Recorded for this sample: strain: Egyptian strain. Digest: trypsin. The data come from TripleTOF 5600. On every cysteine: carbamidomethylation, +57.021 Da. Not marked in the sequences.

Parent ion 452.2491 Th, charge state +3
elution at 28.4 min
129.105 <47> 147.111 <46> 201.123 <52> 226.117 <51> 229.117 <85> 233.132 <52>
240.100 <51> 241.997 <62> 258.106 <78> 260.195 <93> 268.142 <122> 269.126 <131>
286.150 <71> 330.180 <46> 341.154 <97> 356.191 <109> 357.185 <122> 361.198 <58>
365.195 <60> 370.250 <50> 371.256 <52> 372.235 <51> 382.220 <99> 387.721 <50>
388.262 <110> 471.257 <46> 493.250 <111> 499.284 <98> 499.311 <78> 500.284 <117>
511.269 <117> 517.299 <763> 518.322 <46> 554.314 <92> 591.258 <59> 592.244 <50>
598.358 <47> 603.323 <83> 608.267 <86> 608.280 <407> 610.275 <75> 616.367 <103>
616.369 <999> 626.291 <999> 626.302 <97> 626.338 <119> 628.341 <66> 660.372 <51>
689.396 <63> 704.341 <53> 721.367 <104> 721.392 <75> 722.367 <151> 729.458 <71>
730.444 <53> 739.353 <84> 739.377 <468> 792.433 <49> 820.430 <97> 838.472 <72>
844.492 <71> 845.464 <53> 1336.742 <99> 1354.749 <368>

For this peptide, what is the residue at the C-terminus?
Lysine (K)

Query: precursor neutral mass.
Take the m/z, subtract 1.00728, multiply what remains by 3, and you get 1353.725 Da.

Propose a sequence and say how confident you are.
ERPQDLVEQLK
Chance of being right: 0.99
Competing matches: n/a

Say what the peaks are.
147.111: y1
260.195: y2
388.262: y3
517.299: y4
616.367: y5
729.458: y6
844.492: y7
286.150: b2
511.269: b4
626.291: b5
739.377: b6
499.284: y4-H2O
598.358: y5-H2O
268.142: b2-H2O
269.126: b2-NH3
365.195: b3-H2O
493.250: b4-H2O
608.280: b5-H2O
721.367: b6-H2O
820.430: b7-H2O
201.123: internal-DL-CO
229.117: internal-DL
382.220: internal-RPQ

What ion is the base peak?
The ion b5 gives the peak at m/z 626.291; it corresponds to the first 5 residues (ERPQD), charge 1+.